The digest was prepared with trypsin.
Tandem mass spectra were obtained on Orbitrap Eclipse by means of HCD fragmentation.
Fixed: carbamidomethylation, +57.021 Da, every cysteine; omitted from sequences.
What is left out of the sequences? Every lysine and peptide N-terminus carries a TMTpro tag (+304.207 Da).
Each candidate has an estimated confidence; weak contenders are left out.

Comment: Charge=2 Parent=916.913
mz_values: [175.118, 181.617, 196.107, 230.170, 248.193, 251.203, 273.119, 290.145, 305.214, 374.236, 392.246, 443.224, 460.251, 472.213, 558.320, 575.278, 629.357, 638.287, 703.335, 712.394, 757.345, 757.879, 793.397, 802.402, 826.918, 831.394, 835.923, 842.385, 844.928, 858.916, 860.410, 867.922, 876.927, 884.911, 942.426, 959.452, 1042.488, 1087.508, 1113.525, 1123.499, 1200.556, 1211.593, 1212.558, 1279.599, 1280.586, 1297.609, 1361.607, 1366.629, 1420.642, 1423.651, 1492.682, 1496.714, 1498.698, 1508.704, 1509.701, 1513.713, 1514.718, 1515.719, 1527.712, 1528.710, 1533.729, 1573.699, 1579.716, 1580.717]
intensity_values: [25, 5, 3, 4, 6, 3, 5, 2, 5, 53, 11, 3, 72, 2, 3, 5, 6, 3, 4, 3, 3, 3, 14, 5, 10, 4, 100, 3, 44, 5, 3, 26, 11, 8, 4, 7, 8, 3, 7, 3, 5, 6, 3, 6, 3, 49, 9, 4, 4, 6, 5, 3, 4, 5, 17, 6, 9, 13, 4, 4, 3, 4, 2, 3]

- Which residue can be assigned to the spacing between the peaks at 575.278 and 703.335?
  The step is 128.057; glutamine (Q) has residue mass 128.059 and matches it.

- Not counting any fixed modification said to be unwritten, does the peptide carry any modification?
  Yep: phosphorylation on S1 and oxidation on M5.

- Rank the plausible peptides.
  S(+79.97)PSAM(+15.99)QQQDGLDR [99%]

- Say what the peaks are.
  - 175.118: y1
- 290.145: y2
- 460.251: y4
- 575.278: y5
- 703.335: y6
- 831.394: y7
- 959.452: y8
- 1361.607: y12
- 472.213: b1
- 273.119: y2-NH3
- 443.224: y4-NH3
- 942.426: y8-NH3
- 1042.488: y9-CH4SO
- 1113.525: y10-CH4SO
- 1200.556: y11-CH4SO
- 1297.609: y12-CH4SO
- 558.320: b3-H3PO4
- 638.287: b3-H2O
- 629.357: b4-H3PO4
- 867.922: precursor-H3PO4²⁺
- 884.911: precursor-CH4SO²⁺
- 305.214: tag ion

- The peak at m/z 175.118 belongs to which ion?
  m/z 175.118 is due to y1, that is, the last residue (R), charge 1+.

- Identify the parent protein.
  TBC1 domain family member 4 (TBC1D4, O60343), residues 787 to 799.